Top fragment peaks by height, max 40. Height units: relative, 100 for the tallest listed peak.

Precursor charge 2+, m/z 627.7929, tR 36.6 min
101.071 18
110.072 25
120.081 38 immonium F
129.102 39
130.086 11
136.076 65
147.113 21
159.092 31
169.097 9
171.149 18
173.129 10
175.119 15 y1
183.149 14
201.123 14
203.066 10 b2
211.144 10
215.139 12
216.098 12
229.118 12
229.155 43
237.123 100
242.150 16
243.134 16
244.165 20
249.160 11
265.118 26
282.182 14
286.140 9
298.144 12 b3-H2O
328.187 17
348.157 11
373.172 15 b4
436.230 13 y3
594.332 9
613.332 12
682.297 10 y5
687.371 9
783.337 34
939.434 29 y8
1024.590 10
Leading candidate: DSLGVTMDNFR - very high
Mods: none | Elemental formula: C52H83N15O19S | Bonds covered: 6 of 10 | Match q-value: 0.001 | Protein: Cell division control protein 48 (CDC48, P25694) | Protein positions: 453-463 | Protein's organism: Saccharomyces cerevisiae | Stretches of unproven order: D1-S2, V5-T6, M7-D8, N9-F10

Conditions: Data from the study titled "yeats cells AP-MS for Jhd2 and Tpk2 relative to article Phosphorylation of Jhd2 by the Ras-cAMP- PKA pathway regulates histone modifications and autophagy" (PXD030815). The sample was taken from Saccharomyces cerevisiae. Conditions of this sample: material: affinity-purified protein complexes from cell lysate; medium: YPD rich medium; time: grown to OD600 1.0; extract: anti-FLAG or IgG bead affinity purification, on-bead trypsin digest. Enzyme used for proteolysis: trypsin. Spectra were recorded on Q Exactive HF using HCD fragmentation.